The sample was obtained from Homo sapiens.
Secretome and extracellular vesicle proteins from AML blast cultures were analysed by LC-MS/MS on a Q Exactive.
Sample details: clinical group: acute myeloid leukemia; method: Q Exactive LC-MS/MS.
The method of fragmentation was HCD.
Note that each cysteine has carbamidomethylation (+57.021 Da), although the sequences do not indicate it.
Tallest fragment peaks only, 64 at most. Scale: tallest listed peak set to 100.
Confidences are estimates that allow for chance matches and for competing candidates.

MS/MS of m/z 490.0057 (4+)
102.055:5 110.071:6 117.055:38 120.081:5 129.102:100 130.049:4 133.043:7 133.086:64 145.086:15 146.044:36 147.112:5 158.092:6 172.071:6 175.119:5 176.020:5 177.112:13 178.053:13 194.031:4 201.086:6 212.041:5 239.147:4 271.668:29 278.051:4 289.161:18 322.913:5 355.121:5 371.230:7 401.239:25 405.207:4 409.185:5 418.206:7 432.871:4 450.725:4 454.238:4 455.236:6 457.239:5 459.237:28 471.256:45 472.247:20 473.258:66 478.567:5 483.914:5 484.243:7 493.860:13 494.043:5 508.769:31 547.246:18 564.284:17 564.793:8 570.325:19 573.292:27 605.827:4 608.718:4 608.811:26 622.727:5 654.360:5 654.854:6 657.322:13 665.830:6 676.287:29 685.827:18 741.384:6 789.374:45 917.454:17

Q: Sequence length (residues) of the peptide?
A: The peptide is 18 residues long.

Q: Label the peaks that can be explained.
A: 175.119 [y1+ +R]; 289.161 [y2+ +N]; 145.086 [y2++]; 418.206 [y3+ +E]; 547.246 [y4+ +E]; 676.287 [y5+ +E]; 789.374 [y6+ +L]; 917.454 [y7+ +K]; 459.237 [y7++]; 508.769 [y8++ +V]; 573.292 [y9++ +E]; 608.811 [y10++ +A]; 665.830 [y11++ +N]; 471.256 [b5+]; 570.325 [b6+ +V]; 741.384 [b8+ +GN]; 158.092 [y1-NH3+]; 450.725 [y7-NH3++]; 564.284 [y9-H2O++]; 657.322 [y11-NH3++]; 685.827 [y12-NH3++]; 172.071 [internal GN]; 201.086 [internal AE]; 371.230 [internal KLE]; 102.055 [imm. E]

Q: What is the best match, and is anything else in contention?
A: GGKLDVGNAEVKLEEENR
P(correct): 0.99
Could also be: nothing close

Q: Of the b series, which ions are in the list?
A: b5, b6 and b8.

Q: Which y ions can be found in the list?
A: y1, y2, y3, y4, y5, y6, y7, y8, y9, y10 and y11.

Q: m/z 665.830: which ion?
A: mz=665.830; ion=y11++; description=the last 11 residues (NAEVKLEEENR), charge 2+

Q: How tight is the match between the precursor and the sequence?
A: Against the calculated m/z of 490.0051, the error is +1.3 ppm.